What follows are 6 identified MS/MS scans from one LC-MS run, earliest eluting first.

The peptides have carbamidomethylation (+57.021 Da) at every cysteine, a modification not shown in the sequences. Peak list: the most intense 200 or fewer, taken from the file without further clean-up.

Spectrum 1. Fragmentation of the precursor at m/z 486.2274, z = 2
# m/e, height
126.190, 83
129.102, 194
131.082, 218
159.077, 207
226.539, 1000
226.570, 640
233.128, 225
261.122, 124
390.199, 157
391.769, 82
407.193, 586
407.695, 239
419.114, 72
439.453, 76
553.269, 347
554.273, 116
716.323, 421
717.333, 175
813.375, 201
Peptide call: ASPYYNEK [confident, 99%]
Theoretical neutral mass: 970.4396 Da; Neutral mass: 970.440 Da
Annotated peaks: 390.199 y3+, 553.269 y4+, 716.323 y5+, 813.375 y6+, 407.193 y6++, 159.077 b2+, 129.102 y1-H2O+, 131.082 a2+, 233.128 int. PY-CO, 261.122 int. PY, 407.695 y6++ isotope, 554.273 y4+ isotope

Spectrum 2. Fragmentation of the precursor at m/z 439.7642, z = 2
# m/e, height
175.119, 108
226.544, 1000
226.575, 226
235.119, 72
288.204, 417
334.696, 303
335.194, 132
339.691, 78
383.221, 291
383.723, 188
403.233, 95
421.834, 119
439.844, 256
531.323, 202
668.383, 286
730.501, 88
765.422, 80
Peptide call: LPHKDLR [confident, 99%]
Theoretical neutral mass: 877.5134 Da; Neutral mass: 877.514 Da
Annotated peaks: 175.119 y1+, 288.204 y2+, 403.233 y3+, 531.323 y4+, 668.383 y5+, 334.696 y5++, 383.221 y6++, 235.119 int. PH, 383.723 y6++ isotope

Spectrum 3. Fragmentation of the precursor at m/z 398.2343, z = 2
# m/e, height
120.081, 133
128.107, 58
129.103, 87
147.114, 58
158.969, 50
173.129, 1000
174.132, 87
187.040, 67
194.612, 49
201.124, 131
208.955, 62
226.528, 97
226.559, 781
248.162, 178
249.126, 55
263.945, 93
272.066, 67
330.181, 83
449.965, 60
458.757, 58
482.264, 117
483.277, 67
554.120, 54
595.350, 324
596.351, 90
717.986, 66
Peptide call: SILSFTK [fairly confident, 95%]
Theoretical neutral mass: 794.4538 Da; Neutral mass: 794.454 Da
Annotated peaks: 147.114 y1+, 248.162 y2+, 482.264 y4+, 595.350 y5+, 201.124 b2+, 129.103 y1-H2O+, 173.129 a2+, 249.126 int. FT, 120.081 imm(F), 174.132 a2+ isotope, 596.351 y5+ isotope

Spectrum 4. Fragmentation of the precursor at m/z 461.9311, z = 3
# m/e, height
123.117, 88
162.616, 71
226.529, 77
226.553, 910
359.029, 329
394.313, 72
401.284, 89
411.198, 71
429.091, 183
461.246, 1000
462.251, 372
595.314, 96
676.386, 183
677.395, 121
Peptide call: SVHSIAIGSMLIR [fairly confident, 90%]
Theoretical neutral mass: 1382.7704 Da; Neutral mass: 1382.771 Da
Annotated peaks: 401.284 y3+, 676.386 y6+, 411.198 b4+, 595.314 b6+, 677.395 y6+ isotope

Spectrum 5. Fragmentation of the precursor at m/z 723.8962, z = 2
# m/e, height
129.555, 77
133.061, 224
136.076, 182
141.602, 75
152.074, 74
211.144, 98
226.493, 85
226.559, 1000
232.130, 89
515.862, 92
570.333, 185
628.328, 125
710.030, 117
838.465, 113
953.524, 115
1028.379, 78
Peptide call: LASENIPLIYTVN [fairly confident, 90%]
Theoretical neutral mass: 1445.7766 Da; Neutral mass: 1445.778 Da
Annotated peaks: 133.061 y1+, 232.130 y2+, 628.328 b6+, 838.465 b8+, 136.076 imm(Y)

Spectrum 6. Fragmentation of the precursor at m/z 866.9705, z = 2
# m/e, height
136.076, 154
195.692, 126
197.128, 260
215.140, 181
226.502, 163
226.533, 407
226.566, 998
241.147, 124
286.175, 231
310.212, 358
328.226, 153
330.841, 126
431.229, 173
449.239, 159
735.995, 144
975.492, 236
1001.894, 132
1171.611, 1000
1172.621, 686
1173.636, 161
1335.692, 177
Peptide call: LTIAYPVFGSFYAGVK [fairly confident, 90%]
Theoretical neutral mass: 1731.9236 Da; Neutral mass: 1731.926 Da
Annotated peaks: 975.492 y9+, 1171.611 y11+, 215.140 b2+, 328.226 b3+, 286.175 y3-NH3+, 197.128 b2-H2O+, 310.212 b3-H2O+, 431.229 int. AYPV, 449.239 int. TIAY, 136.076 imm(Y), 1172.621 y11+ isotope

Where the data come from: Sampled organism(s): Fervidobacterium gondwanense DSM 13020. Proteolytic enzyme: trypsin. Instrument: Orbitrap Exploris 480.